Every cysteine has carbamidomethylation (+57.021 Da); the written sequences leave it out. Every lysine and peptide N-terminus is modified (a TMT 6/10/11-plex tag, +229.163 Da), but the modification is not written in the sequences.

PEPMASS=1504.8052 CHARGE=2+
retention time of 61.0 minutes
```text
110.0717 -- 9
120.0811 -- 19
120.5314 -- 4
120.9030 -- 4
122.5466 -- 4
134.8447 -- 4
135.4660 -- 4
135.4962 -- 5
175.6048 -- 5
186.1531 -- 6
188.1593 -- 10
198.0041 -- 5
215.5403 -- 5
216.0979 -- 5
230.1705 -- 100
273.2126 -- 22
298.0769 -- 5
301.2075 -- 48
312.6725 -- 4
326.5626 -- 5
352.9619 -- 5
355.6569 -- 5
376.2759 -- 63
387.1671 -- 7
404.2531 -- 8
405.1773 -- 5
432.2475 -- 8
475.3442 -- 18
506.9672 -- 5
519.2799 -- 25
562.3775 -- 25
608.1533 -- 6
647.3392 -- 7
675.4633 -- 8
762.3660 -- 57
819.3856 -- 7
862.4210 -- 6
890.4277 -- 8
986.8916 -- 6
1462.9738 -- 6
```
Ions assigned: 230.17 intact tag | 376.28 y1 | 762.37 b5 | 301.21 b1 | 519.28 b3 | 562.38 y3 | 273.21 a1 | 120.08 F immonium | 475.34 y2 | 675.46 y4 | 432.25 b2 | 890.43 b7 | 404.25 a2 | 819.39 b6 | 387.17 internal FQE-H2O | 647.34 b4 | 405.18 internal FQE | 216.10 internal SQ
Peptide: AMSQDGASQFQEVILQELELSVK
Conf.: confident
Alternative assignments: n/a
Formula: C126[13C]8H220N30[15N]2O43S; Precursor mass error: +0.6 ppm; Bonds covered: 11 of 22; Protein's organism: Mus musculus; Measured neutral mass: 3007.596 Da; Residues the ladder does not order: S8-E19

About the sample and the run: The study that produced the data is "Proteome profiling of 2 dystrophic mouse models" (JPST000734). The sample under study is from Mus musculus. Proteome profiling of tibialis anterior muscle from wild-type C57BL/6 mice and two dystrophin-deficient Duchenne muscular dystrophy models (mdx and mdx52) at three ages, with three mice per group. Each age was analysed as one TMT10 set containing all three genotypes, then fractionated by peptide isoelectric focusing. Experimental condition: strain: C57BL/6 background; material: tibialis anterior muscle; health: mixed: healthy and Duchenne muscular dystrophy models; time: 80 weeks of age; multiplexed genotypes: wild type, mdx, mdx52 (3 mice each); fraction: IEF fraction 18. Proteins were subjected to digestion with trypsin. Spectra from Q Exactive, fragmentation method HCD.